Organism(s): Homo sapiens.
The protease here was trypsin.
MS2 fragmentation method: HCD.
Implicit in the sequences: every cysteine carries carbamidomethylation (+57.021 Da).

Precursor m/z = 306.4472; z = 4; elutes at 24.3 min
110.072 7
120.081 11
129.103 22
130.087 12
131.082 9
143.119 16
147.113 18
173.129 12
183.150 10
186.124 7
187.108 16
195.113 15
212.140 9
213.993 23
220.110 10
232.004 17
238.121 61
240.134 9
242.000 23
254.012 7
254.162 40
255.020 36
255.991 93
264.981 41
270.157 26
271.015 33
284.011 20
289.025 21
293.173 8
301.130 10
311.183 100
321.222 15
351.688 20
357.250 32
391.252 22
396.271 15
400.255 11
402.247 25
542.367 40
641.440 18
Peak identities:
147.11	y1 +K
357.25	y3 +PI
542.37	y5 +GK
641.44	y6 +V
321.22	y6++
400.26	y8++ +GT
254.16	b2 +RP
311.18	b3 +G
129.10	y1-H2O
130.09	y1-NH3
391.25	y8-H2O++
293.17	b3-H2O
Proposed peptides:
  RPGIGTVGKPIK (0.99)
Error: +3.2 ppm | Matched intensity: 36% | Bonds covered: 7 of 11 | From protein: Protein argonaute-1 (AGO1, Q9UL18) | Protein positions: 26-37 | Measured neutral mass: 1221.760 Da